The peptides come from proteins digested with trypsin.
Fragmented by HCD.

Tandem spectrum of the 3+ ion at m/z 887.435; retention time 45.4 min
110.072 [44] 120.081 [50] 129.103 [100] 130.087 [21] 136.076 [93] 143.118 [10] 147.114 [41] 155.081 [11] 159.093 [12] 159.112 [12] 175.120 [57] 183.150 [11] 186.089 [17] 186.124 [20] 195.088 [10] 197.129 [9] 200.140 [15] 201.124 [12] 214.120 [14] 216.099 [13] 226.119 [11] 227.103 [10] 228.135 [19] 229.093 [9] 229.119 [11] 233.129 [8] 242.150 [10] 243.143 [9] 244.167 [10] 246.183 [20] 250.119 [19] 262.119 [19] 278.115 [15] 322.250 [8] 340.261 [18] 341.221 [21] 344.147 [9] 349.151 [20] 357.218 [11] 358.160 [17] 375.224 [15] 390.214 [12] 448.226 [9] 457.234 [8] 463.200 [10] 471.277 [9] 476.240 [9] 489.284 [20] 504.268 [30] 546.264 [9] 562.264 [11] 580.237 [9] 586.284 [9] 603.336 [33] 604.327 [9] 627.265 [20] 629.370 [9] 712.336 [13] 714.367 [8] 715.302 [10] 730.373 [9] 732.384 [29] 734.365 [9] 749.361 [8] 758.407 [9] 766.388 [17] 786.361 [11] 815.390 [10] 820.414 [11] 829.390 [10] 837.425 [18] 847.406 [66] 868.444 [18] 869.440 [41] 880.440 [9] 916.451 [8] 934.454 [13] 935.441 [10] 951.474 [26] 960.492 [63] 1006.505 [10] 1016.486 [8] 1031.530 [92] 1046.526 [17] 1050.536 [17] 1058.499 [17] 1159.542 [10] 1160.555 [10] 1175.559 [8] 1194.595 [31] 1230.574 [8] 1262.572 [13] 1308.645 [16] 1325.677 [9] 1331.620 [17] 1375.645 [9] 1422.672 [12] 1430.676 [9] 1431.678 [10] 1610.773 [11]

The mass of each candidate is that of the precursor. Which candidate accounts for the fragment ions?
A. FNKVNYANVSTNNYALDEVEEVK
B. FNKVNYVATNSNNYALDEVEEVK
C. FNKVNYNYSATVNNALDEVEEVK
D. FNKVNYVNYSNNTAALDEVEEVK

Option: A; peptide: FNKVNYANVSTNNYALDEVEEVK. In terms of matched b and y ions, the counts are 22 for A, 17 for B, 16 for C and 15 for D.

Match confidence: 0.99
Peak annotations:
ion	m/z
immonium F	120.08
y1-H2O+	129.10
y1-NH3+	130.09
immonium Y	136.08
y1+	147.11
int. AN	186.09
int. VN-CO	186.12
int. LD-CO	201.12
int. VN	214.12
int. TN	216.10
int. NN	229.09
int. LD	229.12
y2+	246.18
int. NY-CO	250.12
b2+	262.12
int. NY	278.12
int. DEV	344.15
int. NYA	349.15
y3-H2O+	357.22
int. LDE	358.16
y3+	375.22
b3+	390.21
int. LDEV	457.23
b4-H2O+	471.28
b8++	476.24
b4+	489.28
y4+	504.27
b5+	603.34
y6-H2O+	714.37
y6+	732.38
b6-NH3+	749.36
b6+	766.39
b14++	815.39
b7-NH3+	820.41
y7-H2O+	829.39
b7+	837.43
y7+	847.41
b8-NH3+	934.45
b8+	951.47
y8+	960.49
y9+	1031.53
b9+	1050.54
y10+	1194.60
y11+	1308.65
y12+	1422.67
y14+	1610.77